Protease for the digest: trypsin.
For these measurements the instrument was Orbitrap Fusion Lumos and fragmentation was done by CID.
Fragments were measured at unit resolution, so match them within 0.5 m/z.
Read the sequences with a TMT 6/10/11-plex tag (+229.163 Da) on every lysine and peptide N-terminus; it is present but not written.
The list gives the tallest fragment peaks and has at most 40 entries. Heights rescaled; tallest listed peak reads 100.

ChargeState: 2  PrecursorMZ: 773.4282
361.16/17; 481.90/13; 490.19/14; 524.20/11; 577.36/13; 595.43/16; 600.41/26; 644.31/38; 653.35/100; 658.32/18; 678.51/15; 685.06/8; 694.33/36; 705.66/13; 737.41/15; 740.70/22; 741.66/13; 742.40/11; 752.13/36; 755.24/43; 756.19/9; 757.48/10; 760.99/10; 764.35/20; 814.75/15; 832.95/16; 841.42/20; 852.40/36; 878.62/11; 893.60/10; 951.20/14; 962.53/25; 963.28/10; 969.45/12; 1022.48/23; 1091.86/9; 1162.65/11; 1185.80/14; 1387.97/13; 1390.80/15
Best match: MYAVFQSGGK (prob. 0.99)
Modified residues: only the fixed ones; Molecular formula: C65[13C]8H114N14[15N]2O18S; Precursor error: -0.5 ppm; Bond coverage: 7 of 9; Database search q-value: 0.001; Observed mass: 1544.842 Da; Stretches of unproven order: G8-K10
Peaks accounted for: b1 361.16, y3 490.19, b2 524.20, y4 577.36, b3 595.43, b4 694.33, prec-18^2 764.35, b5 841.42, y6 852.40, b6 969.45, y8 1022.48, y9 1185.80